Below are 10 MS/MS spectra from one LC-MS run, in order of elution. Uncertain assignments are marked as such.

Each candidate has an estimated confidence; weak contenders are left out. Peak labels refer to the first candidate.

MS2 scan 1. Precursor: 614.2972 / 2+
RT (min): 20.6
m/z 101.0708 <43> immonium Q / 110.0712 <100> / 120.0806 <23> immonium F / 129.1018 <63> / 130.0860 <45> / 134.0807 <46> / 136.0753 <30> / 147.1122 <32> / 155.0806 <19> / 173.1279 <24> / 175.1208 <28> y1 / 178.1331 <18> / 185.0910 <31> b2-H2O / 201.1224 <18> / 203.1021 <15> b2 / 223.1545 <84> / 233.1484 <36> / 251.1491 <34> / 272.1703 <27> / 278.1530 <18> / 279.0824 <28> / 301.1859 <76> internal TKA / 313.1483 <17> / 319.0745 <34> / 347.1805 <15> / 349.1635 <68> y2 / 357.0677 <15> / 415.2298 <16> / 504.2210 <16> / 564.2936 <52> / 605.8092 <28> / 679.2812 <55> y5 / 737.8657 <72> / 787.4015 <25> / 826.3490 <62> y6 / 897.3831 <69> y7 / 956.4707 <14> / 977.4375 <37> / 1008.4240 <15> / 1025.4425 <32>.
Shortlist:
* TTKAFSQDC[+71.0371]R (confidence 0.85)

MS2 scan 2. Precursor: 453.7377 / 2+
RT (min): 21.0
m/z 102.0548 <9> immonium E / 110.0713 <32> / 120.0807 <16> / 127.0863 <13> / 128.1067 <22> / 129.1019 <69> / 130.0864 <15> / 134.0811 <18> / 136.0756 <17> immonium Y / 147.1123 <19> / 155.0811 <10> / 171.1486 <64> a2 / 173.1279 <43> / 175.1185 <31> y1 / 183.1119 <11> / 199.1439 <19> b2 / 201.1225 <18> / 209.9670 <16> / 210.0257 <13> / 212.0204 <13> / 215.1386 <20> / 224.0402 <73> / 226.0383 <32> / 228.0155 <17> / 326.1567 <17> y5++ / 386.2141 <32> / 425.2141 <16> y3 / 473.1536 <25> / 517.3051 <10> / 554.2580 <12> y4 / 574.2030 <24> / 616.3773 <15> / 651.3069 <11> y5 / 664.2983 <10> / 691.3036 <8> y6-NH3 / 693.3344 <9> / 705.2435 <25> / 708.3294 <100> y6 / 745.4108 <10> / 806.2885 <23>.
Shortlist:
* VVGPEYSR (confidence 0.90)
Modifications: none; Precursor mass error: +0.2 ppm; Bonds covered: 5 of 7; Residues whose order the peaks leave open: Y6-S7

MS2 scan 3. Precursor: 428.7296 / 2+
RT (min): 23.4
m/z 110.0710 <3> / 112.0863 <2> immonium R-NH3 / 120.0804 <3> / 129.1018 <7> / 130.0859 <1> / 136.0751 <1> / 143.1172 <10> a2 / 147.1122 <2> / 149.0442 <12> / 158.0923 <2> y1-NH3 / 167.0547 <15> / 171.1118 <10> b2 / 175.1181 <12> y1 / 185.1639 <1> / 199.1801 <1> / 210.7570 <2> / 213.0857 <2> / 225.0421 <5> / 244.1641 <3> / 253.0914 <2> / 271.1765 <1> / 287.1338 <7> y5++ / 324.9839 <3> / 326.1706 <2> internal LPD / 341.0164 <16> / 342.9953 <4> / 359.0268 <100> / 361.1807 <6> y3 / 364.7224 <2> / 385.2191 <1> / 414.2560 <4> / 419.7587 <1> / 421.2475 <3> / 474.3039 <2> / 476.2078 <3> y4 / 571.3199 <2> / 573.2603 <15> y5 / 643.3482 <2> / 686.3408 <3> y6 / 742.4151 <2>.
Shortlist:
* AVLPDADR (confidence 0.90)
Modifications: none; Precursor mass error: -0.4 ppm; Bonds covered: 5 of 7; Residues whose order the peaks leave open: A1-V2, A6-D7

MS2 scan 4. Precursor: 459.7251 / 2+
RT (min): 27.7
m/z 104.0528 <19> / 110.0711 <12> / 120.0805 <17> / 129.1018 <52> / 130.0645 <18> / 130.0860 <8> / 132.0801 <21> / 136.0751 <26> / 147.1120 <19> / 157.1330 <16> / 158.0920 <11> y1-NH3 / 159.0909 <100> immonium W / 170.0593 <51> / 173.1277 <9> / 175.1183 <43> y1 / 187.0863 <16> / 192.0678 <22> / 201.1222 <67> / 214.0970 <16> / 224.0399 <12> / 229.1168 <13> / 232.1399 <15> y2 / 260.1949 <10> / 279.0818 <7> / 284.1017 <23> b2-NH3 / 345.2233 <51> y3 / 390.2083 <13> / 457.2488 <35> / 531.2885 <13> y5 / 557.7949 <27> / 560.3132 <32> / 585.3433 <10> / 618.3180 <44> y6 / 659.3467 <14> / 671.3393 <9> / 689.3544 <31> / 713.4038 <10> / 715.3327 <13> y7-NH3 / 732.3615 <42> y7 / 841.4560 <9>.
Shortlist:
* WNSADLGR (confidence 0.95)
Modifications: none; Precursor mass error: +0.1 ppm; Bonds covered: 6 of 7; Residues whose order the peaks leave open: A4-D5

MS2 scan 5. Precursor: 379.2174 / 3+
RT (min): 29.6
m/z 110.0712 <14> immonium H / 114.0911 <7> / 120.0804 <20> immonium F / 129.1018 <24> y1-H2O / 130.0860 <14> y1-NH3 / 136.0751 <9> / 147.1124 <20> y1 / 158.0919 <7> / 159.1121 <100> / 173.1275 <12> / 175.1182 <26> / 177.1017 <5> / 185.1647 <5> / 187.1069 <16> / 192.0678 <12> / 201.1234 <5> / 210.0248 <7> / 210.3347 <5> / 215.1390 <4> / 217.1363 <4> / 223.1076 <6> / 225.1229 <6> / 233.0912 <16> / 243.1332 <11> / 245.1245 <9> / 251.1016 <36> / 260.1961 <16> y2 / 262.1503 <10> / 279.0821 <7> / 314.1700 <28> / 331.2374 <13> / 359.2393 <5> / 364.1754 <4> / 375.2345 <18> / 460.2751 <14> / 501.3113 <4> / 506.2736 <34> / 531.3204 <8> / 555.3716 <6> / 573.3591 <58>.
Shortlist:
* GGHHNLFLLK (confidence 0.50)
* LEKSFAVDVK (confidence 0.25)
Different peptides fit this precursor.

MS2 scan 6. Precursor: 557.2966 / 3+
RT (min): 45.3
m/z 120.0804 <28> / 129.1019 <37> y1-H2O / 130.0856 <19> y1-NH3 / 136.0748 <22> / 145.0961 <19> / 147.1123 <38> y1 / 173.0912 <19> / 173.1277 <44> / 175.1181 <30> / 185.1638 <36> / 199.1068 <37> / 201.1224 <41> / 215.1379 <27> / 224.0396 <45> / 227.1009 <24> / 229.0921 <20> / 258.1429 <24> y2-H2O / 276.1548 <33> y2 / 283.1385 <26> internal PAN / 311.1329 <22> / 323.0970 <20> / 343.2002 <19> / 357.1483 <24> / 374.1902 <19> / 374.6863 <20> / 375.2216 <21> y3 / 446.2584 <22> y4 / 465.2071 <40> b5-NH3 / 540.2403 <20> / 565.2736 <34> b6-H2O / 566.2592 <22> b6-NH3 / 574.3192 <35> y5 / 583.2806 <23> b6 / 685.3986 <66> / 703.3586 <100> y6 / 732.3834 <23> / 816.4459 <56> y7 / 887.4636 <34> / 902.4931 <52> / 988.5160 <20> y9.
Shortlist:
* QPANATVTAIEQAVEK (confidence 0.85)
* QPANATVATIEQAVEK (confidence 0.15)
Different peptides fit this precursor.
Modifications: none; Precursor mass error: -0.2 ppm; Bonds covered: 9 of 15; Residues whose order the peaks leave open: Q1-T6, T8-A9

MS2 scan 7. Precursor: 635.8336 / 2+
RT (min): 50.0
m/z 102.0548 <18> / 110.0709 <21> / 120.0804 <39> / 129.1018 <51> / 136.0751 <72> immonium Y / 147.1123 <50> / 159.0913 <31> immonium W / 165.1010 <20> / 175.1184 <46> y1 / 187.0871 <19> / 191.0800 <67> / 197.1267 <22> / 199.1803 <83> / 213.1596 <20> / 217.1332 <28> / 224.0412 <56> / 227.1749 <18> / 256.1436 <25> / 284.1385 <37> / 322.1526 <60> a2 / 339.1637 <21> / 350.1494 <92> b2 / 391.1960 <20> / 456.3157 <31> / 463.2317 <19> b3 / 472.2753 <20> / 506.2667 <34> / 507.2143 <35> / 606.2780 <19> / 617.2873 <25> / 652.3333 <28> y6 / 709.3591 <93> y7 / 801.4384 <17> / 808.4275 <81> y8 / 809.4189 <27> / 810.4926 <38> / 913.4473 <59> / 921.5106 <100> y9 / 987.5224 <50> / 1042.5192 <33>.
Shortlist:
* YWLVGYSLGGR (confidence 0.85)
Modifications: none; Precursor mass error: +1.6 ppm; Bonds covered: 5 of 10; Residues whose order the peaks leave open: Y1-W2, Y6-G10

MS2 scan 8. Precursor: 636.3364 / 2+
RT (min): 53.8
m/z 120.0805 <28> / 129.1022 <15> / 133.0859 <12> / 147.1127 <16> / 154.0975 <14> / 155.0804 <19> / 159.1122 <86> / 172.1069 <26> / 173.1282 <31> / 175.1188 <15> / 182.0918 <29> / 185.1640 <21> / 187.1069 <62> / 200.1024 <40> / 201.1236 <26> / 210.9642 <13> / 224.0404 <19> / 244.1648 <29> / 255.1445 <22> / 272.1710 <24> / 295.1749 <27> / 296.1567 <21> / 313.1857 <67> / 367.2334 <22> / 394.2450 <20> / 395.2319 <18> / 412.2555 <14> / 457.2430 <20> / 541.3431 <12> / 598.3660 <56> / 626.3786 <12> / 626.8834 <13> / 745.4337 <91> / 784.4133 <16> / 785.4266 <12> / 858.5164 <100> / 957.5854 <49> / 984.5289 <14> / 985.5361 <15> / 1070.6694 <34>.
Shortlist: none found
Seems to contain ions of: QALVIFGGLVPR (2+), giving y1 175.1188, b2 200.1024, y2 272.1710, b3 313.1857, b4 412.2555, y5 541.3431, y6 598.3660, y7 745.4337, y8 858.5164, y9 957.5854, y10 1070.6694

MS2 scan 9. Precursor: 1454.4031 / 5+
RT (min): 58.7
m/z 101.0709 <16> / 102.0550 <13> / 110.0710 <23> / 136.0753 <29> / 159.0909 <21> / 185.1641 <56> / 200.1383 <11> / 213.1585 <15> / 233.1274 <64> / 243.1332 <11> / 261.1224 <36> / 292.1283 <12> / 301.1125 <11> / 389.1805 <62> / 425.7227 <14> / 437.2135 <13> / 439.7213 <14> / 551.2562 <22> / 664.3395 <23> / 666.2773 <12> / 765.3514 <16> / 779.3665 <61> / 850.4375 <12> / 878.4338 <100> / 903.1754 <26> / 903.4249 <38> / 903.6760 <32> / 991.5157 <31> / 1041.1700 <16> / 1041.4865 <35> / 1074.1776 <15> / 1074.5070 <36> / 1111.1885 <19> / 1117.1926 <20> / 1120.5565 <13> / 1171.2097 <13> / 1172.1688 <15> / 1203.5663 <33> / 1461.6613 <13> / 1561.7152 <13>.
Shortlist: none found

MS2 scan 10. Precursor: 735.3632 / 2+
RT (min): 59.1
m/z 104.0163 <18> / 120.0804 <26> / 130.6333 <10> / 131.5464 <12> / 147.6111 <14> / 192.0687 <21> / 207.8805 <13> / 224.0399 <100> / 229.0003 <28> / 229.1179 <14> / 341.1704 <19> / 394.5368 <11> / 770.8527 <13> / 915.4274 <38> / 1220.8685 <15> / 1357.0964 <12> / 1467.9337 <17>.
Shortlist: none found

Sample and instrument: For digestion, trypsin was used. Spectra from Q Exactive HF.